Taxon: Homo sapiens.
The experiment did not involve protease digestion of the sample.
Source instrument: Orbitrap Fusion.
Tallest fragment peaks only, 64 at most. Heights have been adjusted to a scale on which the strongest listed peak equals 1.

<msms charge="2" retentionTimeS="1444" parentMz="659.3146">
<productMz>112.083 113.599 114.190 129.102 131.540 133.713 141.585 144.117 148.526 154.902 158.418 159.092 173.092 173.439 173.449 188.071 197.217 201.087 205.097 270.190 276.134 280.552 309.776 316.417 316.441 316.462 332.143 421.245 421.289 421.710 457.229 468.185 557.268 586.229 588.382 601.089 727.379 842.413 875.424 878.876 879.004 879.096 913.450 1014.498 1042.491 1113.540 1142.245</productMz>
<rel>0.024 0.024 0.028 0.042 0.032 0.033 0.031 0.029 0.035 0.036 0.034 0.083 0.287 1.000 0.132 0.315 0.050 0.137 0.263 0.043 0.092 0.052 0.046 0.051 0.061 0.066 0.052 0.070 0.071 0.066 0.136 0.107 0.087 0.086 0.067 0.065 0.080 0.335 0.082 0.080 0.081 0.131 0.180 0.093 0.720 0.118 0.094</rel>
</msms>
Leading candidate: AEQNRKDAEAW (prob. 0.99)
Calculated mass: 1316.6109 Da; Precursor mass error: +2.8 ppm; Matched intensity: 44%; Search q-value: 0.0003
Fragment assignments: 159.092 immonium W; 173.092 a2; 201.087 b2; 205.097 y1; 276.134 y2; 421.710 b7(2+); 457.229 b8(2+); 557.268 b10(2+); 727.379 b6; 842.413 b7; 913.450 b8; 1014.498 a9; 1042.491 b9